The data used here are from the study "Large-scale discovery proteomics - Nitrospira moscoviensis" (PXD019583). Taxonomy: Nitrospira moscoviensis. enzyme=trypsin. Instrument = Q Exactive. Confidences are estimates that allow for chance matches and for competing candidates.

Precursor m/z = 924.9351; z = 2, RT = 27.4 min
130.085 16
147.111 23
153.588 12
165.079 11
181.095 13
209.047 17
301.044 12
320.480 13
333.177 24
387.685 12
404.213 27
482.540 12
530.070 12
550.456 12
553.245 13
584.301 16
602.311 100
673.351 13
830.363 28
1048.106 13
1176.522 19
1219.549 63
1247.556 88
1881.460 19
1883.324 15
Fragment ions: 147.111 y1 +K; 333.177 y3 +GE; 404.213 y4 +A; 602.311 y6 +PT; 673.351 y7 +A; 830.363 b7; 553.245 b9++ +FQ; 1176.522 b10 +A; 1247.556 b11 +A; 130.085 y1-NH3; 584.301 y6-H2O
Rank 1: SQREEAEFQAAPTAGEK
Probability: 90%
PTMs: none; Calculated mass: 1847.8650 Da; Mass error: -5.0 ppm; Backbone bonds with an ion: 7 of 16